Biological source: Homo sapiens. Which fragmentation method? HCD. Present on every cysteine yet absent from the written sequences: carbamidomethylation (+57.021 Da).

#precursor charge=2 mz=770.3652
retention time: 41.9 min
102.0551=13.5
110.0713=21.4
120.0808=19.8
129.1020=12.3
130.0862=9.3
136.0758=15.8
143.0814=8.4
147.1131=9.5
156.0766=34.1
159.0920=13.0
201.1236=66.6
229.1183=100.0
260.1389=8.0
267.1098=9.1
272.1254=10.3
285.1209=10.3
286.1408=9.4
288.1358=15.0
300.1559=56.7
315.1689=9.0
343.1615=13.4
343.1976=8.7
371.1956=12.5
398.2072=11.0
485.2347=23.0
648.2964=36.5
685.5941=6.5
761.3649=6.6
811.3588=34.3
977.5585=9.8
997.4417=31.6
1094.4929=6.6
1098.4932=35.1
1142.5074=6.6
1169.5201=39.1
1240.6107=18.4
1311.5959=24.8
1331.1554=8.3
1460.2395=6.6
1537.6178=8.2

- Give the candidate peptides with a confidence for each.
  VEAAATWYYSLEH, probability 0.90

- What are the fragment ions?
  * 229.1183 = b2+
* 201.1236 = a2+
* 300.1559 = b3+
* 1169.5201 = y9+
* 648.2964 = y5+
* 1098.4932 = y8+
* 811.3588 = y6+
* 156.0766 = y1+
* 997.4417 = y7+
* 1311.5959 = y11+
* 485.2347 = y4+
* 110.0713 = H immonium
* 136.0758 = Y immonium
* 288.1358 = internal-TW
* 102.0551 = E immonium
* 343.1615 = internal-EAAA
* 159.0920 = W immonium
* 371.1956 = b4+
* 398.2072 = y3+
* 285.1209 = y2+
* 272.1254 = internal-EAA
* 267.1098 = y2-H2O+
* 315.1689 = internal-AAAT
* 343.1976 = a4+
* 143.0814 = internal-AA
* 260.1389 = internal-TW-CO
* 1142.5074 = b10+
* 761.3649 = prec-H2O++

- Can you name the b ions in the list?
  b2, b3, b4 and b10.

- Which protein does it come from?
  Thyroglobulin (TG, P01266), residues 2556 to 2568.